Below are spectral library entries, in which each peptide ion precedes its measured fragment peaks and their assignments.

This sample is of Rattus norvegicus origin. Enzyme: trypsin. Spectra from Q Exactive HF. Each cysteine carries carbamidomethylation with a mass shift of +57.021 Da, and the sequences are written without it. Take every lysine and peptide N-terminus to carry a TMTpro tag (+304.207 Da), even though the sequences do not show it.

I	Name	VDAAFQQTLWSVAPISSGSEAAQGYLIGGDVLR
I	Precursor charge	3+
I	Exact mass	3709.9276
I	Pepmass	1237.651
120.081 | 135 [imm F] / 138.055 | 44 / 159.092 | 178 [imm W] / 175.119 | 95 [y1] / 183.149 | 85 [int PI-CO]
204.087 | 49 / 211.144 | 41 [int PI] / 212.103 | 98 [int QT-H2O] / 230.114 | 38 [int QT] / 257.124 | 42 [int QQ]
276.134 | 58 [int FQ] / 288.203 | 37 [y2] / 298.176 | 47 [int PIS] / 323.136 | 45 / 340.162 | 73
355.177 | 38 / 387.272 | 138 [y3] / 404.283 | 73 [b1] / 519.310 | 103 [b2] / 559.320 | 56 [y5]
590.347 | 112 [b3] / 616.342 | 377 [y6] / 661.385 | 506 [b4] / 729.343 | 64 / 729.426 | 178 [y7]
780.459 | 38 [a5] / 800.378 | 56 / 808.453 | 651 [b5] / 816.940 | 39 / 825.480 | 47 [y8-NH3]
842.510 | 208 [y8] / 928.438 | 40 / 936.511 | 571 [b6] / 953.538 | 48 / 1005.573 | 91 [y9]
1062.595 | 354 [y10] / 1064.570 | 385 [b7] / 1121.591 | 62 / 1130.580 | 76 / 1147.607 | 1000 [b8-H2O]
1165.618 | 729 [b8] / 1173.631 | 48 [y11-NH3] / 1190.654 | 218 [y11] / 1233.683 | 94 / 1260.692 | 789 [b9-H2O]
1278.703 | 421 [b9] / 1332.730 | 221 [y13] / 1404.748 | 57 / 1436.786 | 54 [a10] / 1461.771 | 80 [y14]
1464.782 | 459 [b10] / 1533.803 | 178 [b11-H2O] / 1548.803 | 78 [y15] / 1551.814 | 141 [b11] / 1605.825 | 182 [y16]
1632.871 | 151 [b12-H2O] / 1650.882 | 39 [b12] / 1692.855 | 146 [y17] / 1721.920 | 161 [b13] / 1779.889 | 201 [y18]
1972.010 | 74 [y20-H2O] / 1990.026 | 676 [y20] / 2061.064 | 206 [y21] / 2473.298 | 58
$$$$
How sure: confident